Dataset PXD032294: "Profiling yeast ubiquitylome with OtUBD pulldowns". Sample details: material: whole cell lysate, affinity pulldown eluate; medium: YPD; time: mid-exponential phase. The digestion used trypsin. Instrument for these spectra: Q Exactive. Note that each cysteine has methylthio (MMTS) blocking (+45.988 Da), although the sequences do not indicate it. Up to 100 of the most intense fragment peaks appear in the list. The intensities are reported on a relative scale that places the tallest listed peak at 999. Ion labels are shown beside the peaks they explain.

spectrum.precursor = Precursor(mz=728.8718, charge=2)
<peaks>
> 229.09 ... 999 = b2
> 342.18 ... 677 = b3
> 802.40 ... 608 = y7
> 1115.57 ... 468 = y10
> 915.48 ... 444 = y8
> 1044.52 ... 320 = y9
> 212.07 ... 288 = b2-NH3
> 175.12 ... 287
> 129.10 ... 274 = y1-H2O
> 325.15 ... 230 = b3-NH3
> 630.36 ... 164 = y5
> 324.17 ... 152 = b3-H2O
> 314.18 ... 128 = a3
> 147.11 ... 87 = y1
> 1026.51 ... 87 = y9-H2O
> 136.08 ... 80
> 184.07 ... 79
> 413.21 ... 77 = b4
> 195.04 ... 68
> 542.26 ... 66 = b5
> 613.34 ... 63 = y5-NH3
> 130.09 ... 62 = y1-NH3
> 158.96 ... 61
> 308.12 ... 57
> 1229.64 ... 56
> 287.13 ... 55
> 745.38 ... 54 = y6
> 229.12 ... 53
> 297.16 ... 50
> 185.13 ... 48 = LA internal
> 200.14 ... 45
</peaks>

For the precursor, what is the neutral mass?
With 1.00728 as the proton mass, (m/z − 1.00728) × 2 = 1455.729 Da.

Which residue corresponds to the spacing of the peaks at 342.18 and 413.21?
The two peaks differ by 71.03; this matches alanine (A), residue mass 71.04.

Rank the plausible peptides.
NNLAELGDQNQIK (very strong, 99%)

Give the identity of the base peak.
m/z 229.09: b2, the first 2 residues (NN), charge 1+.